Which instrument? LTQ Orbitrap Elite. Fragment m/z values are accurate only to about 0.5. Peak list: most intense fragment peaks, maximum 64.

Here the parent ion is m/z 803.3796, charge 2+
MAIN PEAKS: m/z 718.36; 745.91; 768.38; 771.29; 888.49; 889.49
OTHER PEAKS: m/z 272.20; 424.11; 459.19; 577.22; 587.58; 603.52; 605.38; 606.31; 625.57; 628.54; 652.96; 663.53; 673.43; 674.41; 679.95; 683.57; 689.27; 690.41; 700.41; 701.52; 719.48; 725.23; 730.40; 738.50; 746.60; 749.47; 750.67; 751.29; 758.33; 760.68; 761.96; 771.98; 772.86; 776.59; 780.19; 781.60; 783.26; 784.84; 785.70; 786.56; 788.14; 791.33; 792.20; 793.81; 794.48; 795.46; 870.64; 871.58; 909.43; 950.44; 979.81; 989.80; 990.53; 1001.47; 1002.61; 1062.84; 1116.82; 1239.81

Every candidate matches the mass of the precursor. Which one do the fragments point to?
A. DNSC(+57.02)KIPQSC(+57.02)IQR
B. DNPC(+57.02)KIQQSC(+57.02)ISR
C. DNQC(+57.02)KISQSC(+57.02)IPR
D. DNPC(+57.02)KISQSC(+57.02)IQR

DNSC(+57.02)KIPQSC(+57.02)IQR, choice A.

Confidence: 99%
Peak labels: 459.19 = b4-H2O; 577.22 = a5; 605.38 = b5; 606.31 = b5 iso1; 663.53 = y5; 700.41 = b6-H2O; 718.36 = b6; 719.48 = b6 iso1; 745.91 = y12++; 791.33 = y6; 794.48 = precursor-H2O++; 888.49 = y7; 889.49 = y7 iso1; 1001.47 = y8; 1002.61 = y8 iso1